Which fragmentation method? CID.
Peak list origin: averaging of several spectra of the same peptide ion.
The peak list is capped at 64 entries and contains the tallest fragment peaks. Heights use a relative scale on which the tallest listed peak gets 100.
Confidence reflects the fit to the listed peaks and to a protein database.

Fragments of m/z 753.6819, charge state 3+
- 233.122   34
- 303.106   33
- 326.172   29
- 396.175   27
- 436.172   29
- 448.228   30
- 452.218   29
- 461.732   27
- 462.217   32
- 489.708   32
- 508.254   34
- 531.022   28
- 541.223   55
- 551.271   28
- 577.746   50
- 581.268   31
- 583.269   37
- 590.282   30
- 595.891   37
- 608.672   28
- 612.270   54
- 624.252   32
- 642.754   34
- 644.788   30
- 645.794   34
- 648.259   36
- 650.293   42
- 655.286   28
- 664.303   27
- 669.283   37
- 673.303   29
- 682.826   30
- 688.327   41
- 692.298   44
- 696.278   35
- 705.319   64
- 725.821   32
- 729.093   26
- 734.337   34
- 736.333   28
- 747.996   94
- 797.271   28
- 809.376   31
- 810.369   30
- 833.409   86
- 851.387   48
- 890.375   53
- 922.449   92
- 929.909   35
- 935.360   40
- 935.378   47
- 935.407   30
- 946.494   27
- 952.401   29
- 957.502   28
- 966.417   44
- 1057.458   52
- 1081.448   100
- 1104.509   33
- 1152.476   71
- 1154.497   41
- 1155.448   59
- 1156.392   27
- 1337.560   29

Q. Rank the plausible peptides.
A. GKEHEDLLNAADDYHFQEK
ID confidence: 0.99

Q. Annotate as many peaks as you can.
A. b7-H2O^2+ 396.175, b4 452.218, b8^2+ 461.732, y8^2+ 541.223, y4 551.271, b5 581.268, y10^2+ 612.270, y11^2+ 669.283, y5 688.327, b6 696.278, y12^2+ 725.821, parent-NH3^3+ 747.996, b7 809.376, b7 isotope 810.369, y6 851.387, b8 922.449, y7 966.417, y8 1081.448, y9 1152.476, y11 1337.560

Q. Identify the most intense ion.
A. The peak at m/z 1081.448 is y8: the last 8 residues (DDYHFQEK), charge 1+.

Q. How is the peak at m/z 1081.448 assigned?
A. m/z 1081.448 is due to y8, that is, the last 8 residues (DDYHFQEK), charge 1+.

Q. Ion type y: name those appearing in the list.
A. y4, y5, y6, y7, y8, y9, y10, y11 and y12.